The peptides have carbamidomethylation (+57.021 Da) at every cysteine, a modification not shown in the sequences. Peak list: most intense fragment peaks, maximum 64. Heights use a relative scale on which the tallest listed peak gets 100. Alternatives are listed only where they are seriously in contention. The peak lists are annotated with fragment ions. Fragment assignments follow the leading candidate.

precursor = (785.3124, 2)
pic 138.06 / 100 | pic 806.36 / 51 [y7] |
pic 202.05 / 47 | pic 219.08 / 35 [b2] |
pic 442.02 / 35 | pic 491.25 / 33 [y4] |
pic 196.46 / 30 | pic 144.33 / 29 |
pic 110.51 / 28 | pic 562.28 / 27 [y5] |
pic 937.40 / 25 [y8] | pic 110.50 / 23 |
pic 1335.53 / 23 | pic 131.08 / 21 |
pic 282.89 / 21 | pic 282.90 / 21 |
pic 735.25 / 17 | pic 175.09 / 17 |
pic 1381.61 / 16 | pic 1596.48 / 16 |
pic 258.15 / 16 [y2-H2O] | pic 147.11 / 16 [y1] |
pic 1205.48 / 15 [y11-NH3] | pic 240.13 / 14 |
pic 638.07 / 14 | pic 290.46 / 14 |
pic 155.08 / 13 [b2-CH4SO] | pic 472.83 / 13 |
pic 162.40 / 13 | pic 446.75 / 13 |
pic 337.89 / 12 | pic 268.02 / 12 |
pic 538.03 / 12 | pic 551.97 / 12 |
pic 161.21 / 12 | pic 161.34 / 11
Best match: AM[+15.9949]ENGNMDEASQEK [0.90]
Formula: C59H96N18O28S2; Matched intensity: 28%; Bond coverage: 6 of 13; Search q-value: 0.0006; From protein: Oxysterol-binding protein (OSBPL2, A0A671TZI1); Organism: Sparus aurata; Neutral mass: 1568.610 Da; Residues whose order the peaks leave open: A1-M2, E3-N6, D8-E9, S11-E13

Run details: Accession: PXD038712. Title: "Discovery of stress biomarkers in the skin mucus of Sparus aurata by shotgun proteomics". The sample material stems from Sparus aurata. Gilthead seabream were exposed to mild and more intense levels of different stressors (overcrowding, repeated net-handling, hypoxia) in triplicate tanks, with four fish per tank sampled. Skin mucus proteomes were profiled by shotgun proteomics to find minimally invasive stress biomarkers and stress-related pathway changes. Digestion was done with trypsin. Spectrometer: Q Exactive.